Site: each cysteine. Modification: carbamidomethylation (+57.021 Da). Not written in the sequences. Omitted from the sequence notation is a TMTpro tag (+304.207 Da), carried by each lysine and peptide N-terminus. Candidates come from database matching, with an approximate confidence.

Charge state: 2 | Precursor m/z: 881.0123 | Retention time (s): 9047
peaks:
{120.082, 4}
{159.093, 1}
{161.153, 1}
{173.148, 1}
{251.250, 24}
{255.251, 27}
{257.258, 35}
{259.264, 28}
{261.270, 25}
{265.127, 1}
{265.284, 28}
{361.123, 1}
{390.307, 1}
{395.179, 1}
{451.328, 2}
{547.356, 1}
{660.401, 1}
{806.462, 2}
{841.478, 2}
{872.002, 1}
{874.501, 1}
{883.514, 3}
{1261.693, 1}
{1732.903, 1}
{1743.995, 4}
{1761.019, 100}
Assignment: IQNFLNEFK (prob. 90%)
Chemical formula: C70[13C]14H131N15[15N]4O21
Error: -1.0 ppm
Bond coverage: 3 of 8
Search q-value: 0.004
Protein match: RIKEN cDNA 1810030O07 gene (CXHXorf38, G3GSG6)
Protein positions: 185-193
Organism: Cricetulus griseus
Observed mass: 1760.010 Da
Fragment matches: 451.328 y1; 841.478 y4; 660.401 b3; 390.307 a1; 872.002 p-H2O++; 1761.019 p; 120.082 immonium F

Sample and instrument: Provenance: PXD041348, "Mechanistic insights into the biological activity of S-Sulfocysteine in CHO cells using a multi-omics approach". Organism of origin: Cricetulus griseus. The protease used was trypsin. MS used: timsTOF Pro.